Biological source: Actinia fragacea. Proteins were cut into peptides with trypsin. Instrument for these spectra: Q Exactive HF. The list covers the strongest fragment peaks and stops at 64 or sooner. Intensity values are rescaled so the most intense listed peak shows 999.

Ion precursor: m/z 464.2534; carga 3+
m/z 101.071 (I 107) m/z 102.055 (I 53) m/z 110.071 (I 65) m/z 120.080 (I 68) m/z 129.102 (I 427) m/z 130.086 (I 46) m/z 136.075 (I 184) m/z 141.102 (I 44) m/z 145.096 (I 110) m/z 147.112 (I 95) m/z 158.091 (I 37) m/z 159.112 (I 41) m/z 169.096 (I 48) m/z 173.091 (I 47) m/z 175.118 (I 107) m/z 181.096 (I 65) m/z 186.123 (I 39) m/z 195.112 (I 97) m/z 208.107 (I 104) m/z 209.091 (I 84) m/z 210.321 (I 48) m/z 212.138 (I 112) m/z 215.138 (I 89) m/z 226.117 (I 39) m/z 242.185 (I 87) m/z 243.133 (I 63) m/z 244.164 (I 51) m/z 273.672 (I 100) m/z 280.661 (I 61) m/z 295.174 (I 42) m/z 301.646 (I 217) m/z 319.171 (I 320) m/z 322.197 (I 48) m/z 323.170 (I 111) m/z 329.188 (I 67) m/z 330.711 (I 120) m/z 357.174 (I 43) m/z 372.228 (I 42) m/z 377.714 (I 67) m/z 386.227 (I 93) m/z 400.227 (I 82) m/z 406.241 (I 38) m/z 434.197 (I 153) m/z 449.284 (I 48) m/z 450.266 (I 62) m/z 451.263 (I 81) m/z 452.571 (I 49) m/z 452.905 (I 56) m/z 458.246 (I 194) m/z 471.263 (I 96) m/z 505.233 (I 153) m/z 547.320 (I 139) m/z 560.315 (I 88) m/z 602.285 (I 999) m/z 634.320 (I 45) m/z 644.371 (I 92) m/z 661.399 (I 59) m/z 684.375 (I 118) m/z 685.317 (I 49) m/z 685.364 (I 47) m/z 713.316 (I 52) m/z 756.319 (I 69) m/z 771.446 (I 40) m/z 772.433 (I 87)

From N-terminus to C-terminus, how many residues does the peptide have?
Peptide length = 13 residues.

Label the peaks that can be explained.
[(175.12, "y1 +R"), (319.17, "y3 +GS"), (434.20, "y4 +D"), (505.23, "y5 +A"), (602.29, "y6 +P"), (301.65, "y6++"), (226.12, "b2 +QP"), (661.40, "b6"), (158.09, "y1-NH3"), (713.32, "y7-NH3"), (208.11, "b2-H2O"), (209.09, "b2-NH3"), (449.28, "b4-H2O"), (450.27, "b4-NH3"), (547.32, "b5-NH3"), (273.67, "b5-H2O++"), (644.37, "b6-NH3"), (322.20, "b6-H2O++"), (771.45, "b7-H2O"), (772.43, "b7-NH3"), (386.23, "b7-H2O++"), (101.07, "a1"), (458.25, "parent-H2O+++"), (141.10, "int(PA-CO)"), (169.10, "int(PA)"), (195.11, "int(PP)"), (242.19, "int(IK)"), (323.17, "int(PPQ)"), (451.26, "int(KPPQ)")]

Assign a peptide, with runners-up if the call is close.
QPIKPPQPADGSR
Estimated probability: 99%

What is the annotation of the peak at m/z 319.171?
The peak at m/z 319.171 comes from y3, that is, the last 3 residues (GSR), charge 1+.

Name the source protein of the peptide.
PDZ and LIM domain protein 5-like isoform X1 (LOC116308055, A0A6P8J2Q6, Actinia tenebrosa), residues 397 to 409.

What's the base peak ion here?
The peak at m/z 602.285 is y6: the last 6 residues (PADGSR), charge 1+.